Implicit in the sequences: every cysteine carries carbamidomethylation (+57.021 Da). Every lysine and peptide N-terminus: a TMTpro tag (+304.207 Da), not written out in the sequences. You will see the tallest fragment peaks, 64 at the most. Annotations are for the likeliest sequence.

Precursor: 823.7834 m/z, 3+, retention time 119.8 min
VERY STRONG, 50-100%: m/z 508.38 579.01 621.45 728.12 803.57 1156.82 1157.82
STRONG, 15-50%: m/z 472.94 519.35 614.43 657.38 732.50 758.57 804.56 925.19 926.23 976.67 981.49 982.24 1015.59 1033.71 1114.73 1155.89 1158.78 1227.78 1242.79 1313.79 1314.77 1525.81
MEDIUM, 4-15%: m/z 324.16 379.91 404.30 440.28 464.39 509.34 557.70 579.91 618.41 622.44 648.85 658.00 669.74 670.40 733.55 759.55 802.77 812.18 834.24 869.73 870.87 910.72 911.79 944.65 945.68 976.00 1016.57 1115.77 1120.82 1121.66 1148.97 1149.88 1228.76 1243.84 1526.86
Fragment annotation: -
Best candidate: unassigned
Observed mass: 2468.328 Da

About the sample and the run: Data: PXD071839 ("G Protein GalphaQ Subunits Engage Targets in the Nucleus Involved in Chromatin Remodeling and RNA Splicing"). Sample species: Homo sapiens. Protein cleavage by trypsin. For these measurements the instrument was Orbitrap Fusion and fragmentation was done by CID. Expect fragment mass errors of up to 0.5 m/z.